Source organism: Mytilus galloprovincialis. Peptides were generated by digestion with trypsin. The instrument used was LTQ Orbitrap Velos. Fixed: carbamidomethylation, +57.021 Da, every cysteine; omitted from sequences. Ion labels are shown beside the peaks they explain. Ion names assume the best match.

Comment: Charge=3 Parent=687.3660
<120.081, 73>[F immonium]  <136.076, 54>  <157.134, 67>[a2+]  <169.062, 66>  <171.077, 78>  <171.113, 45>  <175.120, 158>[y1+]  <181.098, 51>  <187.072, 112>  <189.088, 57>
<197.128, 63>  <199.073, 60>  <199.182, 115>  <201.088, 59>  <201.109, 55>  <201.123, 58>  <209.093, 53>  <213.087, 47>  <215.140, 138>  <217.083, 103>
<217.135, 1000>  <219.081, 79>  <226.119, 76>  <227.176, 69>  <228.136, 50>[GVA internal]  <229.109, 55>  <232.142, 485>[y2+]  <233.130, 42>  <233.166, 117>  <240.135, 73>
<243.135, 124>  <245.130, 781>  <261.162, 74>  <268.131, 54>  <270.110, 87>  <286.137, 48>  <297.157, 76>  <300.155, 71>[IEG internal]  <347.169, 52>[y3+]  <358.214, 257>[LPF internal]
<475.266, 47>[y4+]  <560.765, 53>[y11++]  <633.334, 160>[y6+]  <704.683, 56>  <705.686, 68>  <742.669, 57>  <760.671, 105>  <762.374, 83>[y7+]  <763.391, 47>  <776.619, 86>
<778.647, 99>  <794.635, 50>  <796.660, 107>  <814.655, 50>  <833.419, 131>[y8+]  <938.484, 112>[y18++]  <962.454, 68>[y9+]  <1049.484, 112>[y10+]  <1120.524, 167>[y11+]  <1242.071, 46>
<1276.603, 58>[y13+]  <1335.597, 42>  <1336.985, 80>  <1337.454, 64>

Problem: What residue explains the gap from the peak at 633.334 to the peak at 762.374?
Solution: That is a gap of 129.040, so it matches glutamate (E) (residue mass 129.043).

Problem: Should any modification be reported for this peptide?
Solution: Negative.

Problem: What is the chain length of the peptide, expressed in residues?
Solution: The peptide has 20 residues.

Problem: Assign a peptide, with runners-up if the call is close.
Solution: ALPFLIEGVASEAEGTKDGR [0.99]

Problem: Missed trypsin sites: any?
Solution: Yes; the enzyme missed 1, after K17.

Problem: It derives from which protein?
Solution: Aspartate beta-hydroxylase (MGAL_10B069018, A0A8B6BDF7), residues 816 to 835.